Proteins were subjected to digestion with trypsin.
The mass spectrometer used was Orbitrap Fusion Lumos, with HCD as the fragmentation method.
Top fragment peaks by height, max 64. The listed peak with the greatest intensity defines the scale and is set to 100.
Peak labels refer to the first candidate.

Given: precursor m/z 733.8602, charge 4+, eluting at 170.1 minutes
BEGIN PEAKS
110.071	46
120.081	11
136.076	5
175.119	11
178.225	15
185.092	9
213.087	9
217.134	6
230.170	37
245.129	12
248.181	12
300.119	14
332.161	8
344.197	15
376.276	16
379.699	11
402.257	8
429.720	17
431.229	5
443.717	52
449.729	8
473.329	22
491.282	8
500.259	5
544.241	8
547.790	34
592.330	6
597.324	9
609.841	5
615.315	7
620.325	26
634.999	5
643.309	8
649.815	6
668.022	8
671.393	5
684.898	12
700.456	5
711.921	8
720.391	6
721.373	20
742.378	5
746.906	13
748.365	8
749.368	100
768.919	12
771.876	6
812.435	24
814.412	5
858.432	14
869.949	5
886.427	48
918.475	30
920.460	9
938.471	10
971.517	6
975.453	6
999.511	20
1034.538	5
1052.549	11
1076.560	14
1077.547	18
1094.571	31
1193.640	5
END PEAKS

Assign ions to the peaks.
| m/z | ion |
|---|---|
| 175.119 | y1 +R |
| 402.257 | y3 +AR |
| 379.699 | y7^2+ |
| 491.282 | b2 +[+229.1629]-FN |
| 620.325 | b3 +E |
| 749.368 | b4 +E |
| 886.427 | b5 +H |
| 443.717 | b5^2+ |
| 999.511 | b6 +I |
| 500.259 | b6^2+ |
| 649.815 | b9^2+ +PDS |
| 771.876 | b11^2+ +PF |
| 449.729 | y9-H3PO4^2+ |
| 1094.571 | y11-H3PO4 |
| 547.790 | y11-H3PO4^2+ |
| 1193.640 | y12-H3PO4 |
| 597.324 | y12-H3PO4^2+ |
| 720.391 | y14-H3PO4^2+ |
| 768.919 | y15-H3PO4^2+ |
| 812.435 | y16-H3PO4^2+ |
| 869.949 | y17-H3PO4^2+ |
| 918.475 | y18-H3PO4^2+ |
| 592.330 | a3 |
| 721.373 | a4 |
| 858.432 | a5 |
| 971.517 | a6 |
| 185.092 | SP internal |
| 213.087 | PD internal |
| 217.134 | PF-CO internal |
| 245.129 | PF internal |
| 300.119 | PDS internal |
| 332.161 | SPF internal |
| 344.197 | PFV internal |
| 431.229 | SPFV internal |
| 544.241 | PDSPF internal |
| 643.309 | PDSPFV internal |
| 110.071 | imm H |
| 120.081 | imm F |
| 230.170 | tag ion |

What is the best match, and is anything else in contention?
1. [+229.1629]-FNEEHIPDSPFVVPVAS[+79.9663]PSGDARR 0.95

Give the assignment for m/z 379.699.
m/z 379.699 is identified as y7^2+, representing the last 7 residues (PSGDARR), charge 2+.